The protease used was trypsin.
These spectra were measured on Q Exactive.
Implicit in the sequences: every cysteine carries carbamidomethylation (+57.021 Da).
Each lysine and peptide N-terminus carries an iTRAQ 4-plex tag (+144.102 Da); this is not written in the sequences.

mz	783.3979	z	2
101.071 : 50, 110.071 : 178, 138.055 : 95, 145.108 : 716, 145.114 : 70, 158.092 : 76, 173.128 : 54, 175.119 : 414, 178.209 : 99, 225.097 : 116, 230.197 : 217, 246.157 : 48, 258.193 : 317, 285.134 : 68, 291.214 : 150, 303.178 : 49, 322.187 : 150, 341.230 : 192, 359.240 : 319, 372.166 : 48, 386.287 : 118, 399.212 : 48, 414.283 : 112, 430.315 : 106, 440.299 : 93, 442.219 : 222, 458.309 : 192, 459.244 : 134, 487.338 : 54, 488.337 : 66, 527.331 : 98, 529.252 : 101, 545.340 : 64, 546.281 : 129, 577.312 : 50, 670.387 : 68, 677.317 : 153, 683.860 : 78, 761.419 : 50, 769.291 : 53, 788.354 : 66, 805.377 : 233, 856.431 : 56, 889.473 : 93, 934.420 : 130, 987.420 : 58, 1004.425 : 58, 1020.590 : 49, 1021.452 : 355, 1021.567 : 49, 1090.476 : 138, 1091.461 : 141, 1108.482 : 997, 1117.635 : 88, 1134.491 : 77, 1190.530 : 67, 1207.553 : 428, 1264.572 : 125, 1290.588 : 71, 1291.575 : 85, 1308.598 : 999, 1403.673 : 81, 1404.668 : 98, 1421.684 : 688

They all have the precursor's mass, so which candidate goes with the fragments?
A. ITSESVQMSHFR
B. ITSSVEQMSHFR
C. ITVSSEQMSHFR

Answer: C

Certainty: 99%
Peak labels: 101.071 = immonium Q, 110.071 = immonium H, 145.108 = cleaved tag, 158.092 = y_1-NH3, 175.119 = y_1, 225.097 = int(SH), 230.197 = a_1, 258.193 = b_1, 285.134 = int(HF), 322.187 = y_2, 341.230 = b_2-H2O, 359.240 = b_2, 372.166 = int(SHF), 430.315 = a_3, 440.299 = b_3-H2O, 442.219 = y_3-NH3, 458.309 = b_3, 459.244 = y_3, 527.331 = b_4-H2O, 529.252 = y_4-NH3, 545.340 = b_4, 546.281 = y_4, 677.317 = y_5, 761.419 = b_6, 788.354 = y_6-NH3, 805.377 = y_6, 889.473 = b_7, 934.420 = y_7, 1004.425 = y_8-NH3, 1021.452 = y_8, 1090.476 = y_9-H2O, 1091.461 = y_9-NH3, 1108.482 = y_9, 1190.530 = y_10-NH3, 1207.553 = y_10, 1290.588 = y_11-H2O, 1291.575 = y_11-NH3, 1308.598 = y_11